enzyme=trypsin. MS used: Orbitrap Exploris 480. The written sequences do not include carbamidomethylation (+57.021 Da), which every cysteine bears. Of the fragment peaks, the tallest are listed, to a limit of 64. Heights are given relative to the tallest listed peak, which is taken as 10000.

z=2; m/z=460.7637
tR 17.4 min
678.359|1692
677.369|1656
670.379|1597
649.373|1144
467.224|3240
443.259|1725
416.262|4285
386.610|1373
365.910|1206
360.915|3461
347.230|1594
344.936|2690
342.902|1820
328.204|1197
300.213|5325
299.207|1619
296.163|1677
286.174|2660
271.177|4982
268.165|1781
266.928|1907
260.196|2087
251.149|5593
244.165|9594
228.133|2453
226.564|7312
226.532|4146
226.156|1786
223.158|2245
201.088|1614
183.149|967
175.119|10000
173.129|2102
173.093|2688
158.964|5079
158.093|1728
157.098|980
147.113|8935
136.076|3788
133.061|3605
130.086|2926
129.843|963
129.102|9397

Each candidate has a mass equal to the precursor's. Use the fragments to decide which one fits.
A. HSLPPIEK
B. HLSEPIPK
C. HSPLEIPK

The peptide is HLSEPIPK (B).

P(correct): 90%
Matched peaks:
ion	m/z
y2	244.165
y1-H2O	129.102
y1	147.113
b2	251.149
b4	467.224
y1-NH3	130.086
a2	223.158
y2-H2O	226.156
b6	677.369
y6	670.379